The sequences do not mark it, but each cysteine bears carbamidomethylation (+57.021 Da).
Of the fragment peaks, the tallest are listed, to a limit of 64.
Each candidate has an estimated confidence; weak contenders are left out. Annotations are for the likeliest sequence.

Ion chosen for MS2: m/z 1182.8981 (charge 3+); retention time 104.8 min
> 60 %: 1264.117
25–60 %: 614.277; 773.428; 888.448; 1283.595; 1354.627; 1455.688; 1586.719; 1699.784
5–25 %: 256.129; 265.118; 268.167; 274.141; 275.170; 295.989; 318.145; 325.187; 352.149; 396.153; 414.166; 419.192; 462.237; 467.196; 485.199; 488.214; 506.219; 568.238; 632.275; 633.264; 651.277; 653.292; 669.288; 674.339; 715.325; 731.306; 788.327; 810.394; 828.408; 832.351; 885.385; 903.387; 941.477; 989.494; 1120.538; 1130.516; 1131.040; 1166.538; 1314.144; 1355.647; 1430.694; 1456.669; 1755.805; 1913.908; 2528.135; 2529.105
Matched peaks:
y3: 275.170
y7: 773.428
y8: 888.448
y9: 989.494
y10: 1120.538
y11: 1283.595
y12: 1354.627
y13: 1455.688
y14: 1586.719
y15: 1699.784
y17: 1913.908
y21^2+: 1130.516
y24^2+: 1264.117
y27^2+: 1430.694
b3: 274.141
b3-18: 256.129
b4-18: 419.192
b5-18: 506.219
b6-18: 669.288
b7-18: 832.351
b8-18: 903.387
b27-18^2+: 1456.669
int(TY): 265.118
int(PVAG): 325.187
int(TYS): 352.149
int(YMT): 396.153
int(YSY): 414.166
int(MTAY): 467.196
int(SYYA): 485.199
Proposed peptide: TATYSYYAVPVAGSSDTLLMTAYMTN[Deamidated]RNEVAGK
Conf.: favoured, 65%
Competing matches: TATYSYYAVPVAGSSDTLLMTAYMTNRN[Deamidated]EVAGK (outside chance, 20%)
Protein: Levansucrase (ftf, P11701) | Species: Streptococcus mutans | Measured neutral mass: 3545.672 Da

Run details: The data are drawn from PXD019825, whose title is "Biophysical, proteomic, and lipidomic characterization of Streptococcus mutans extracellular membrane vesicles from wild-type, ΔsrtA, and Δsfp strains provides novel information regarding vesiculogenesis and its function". Origin (species): Streptococcus mutans serotype C. The sample: material: cytoplasmic membrane; medium: Terleckyj defined medium; genotype: sfp deletion. The proteins had been digested by trypsin. Mass spectrometer used: Q Exactive HF.